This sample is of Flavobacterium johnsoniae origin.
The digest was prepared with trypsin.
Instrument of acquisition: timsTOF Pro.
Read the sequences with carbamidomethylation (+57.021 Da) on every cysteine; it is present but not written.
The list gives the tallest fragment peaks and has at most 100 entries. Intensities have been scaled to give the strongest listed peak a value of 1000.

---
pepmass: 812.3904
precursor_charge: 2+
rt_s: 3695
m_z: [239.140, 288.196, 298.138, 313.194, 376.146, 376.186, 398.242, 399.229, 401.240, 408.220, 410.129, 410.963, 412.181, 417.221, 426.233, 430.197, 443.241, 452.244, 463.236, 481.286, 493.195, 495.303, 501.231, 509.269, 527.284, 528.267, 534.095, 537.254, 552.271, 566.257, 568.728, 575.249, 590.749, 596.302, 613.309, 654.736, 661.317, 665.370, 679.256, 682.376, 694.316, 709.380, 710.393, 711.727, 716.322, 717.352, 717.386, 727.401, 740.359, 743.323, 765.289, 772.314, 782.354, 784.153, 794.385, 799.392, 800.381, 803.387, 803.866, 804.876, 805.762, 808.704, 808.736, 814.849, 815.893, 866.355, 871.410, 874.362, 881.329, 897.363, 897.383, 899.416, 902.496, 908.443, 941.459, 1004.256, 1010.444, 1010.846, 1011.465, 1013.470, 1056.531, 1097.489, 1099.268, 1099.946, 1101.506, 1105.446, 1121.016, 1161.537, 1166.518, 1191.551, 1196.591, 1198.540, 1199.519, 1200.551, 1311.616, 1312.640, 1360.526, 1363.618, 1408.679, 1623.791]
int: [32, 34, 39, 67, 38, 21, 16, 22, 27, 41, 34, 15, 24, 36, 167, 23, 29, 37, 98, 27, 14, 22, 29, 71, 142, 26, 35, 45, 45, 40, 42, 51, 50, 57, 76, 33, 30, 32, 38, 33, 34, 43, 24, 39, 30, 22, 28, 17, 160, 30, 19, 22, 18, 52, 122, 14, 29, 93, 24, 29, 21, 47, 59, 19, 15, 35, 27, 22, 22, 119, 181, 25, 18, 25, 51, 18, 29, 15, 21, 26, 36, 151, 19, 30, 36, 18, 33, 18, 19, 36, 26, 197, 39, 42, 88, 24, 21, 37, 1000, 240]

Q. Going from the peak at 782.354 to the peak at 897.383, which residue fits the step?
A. The spacing of 115.029 matches aspartate (D), whose residue mass is 115.027.

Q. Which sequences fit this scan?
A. GSAPITSIDGDFGCVK
Probability correct: 0.99
Lower-ranked matches: none in contention

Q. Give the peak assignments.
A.
mz,ion
463.236,y4
782.354,y7
897.383,y8
1010.444,y9
1097.489,y10
1198.540,y11
1311.616,y12
1408.679,y13
740.359,y14 2+
426.233,b5
527.284,b6
727.401,b8
1161.537,b12
408.220,b5-H2O
509.269,b6-H2O
596.302,b7-H2O
709.380,b8-H2O
1200.551,b13-H2O
398.242,a5
803.387,parent-H2O 2+
803.866,parent-NH3 2+

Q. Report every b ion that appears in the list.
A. b5, b6, b8 and b12.